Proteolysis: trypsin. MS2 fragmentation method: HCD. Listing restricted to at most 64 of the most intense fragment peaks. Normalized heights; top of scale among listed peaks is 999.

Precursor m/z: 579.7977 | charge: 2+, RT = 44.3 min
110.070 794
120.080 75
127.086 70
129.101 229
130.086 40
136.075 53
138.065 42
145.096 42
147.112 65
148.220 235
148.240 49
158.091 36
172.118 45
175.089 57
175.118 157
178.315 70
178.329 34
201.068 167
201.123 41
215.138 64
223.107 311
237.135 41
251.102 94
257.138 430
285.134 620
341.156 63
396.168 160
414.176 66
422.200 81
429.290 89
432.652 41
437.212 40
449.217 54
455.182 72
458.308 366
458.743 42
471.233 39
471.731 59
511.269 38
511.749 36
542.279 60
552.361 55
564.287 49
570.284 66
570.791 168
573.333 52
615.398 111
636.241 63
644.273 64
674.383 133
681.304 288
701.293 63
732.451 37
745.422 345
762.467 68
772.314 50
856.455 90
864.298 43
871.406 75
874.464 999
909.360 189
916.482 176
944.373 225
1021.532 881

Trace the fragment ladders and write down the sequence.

Given a precursor m/z of 579.7977 and a charge of 2+, the neutral mass equals 1157.581 Da.

y ions read from the C-terminal end; the starting point is water plus a proton (19.018):
y1 175.118: +156.100 = R
y ion 458.308: +283.190 = a gap (residues unknown)
y ion 573.333: +115.025 = D
y ion 674.383: +101.050 = T
y ion 745.422: +71.039 = A
y ion 874.464: +129.042 = E
y ion 1021.532: +147.068 = F
Taking the last y ion from MH+ leaves 137.06 = H

b series, read from the N-terminus, beginning at a proton (1.007):
b2 285.134: +284.127 = a gap, perhaps F + H
b3 414.176: +129.042 = E
b ion 701.293: +287.117 = a gap, perhaps T + W
b ion 871.406: +170.113 = a gap, perhaps A + V, or G + L/I
Mass difference, last b ion to MH+ minus H2O: 269.17 = a gap, perhaps L/I + R

Given the precursor mass, the b ion at 871.406 and the y ion at 175.118 break bonds that are 113.07 apart: L/I

Putting the steps together: HFEATD[170.113]LR. This is not a full sequence. Leu and Ile weigh the same, so both are written L.

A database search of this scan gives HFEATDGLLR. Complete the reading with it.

170.113 Da is GL, whose residues add up to 170.106.
Peptide mass: 1157.583 Da (calculated).

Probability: 0.99
Fragment matches: 175.12 (y1), 458.31 (y4), 573.33 (y5), 674.38 (y6), 745.42 (y7), 874.46 (y8), 1021.53 (y9), 511.27 (y9^2), 285.13 (b2), 414.18 (b3), 701.29 (b6), 871.41 (b8), 158.09 (y1-17), 856.46 (y8-18), 396.17 (b3-18), 257.14 (a2), 570.79 (parent-18^2), 110.07 (imm H), 120.08 (imm F)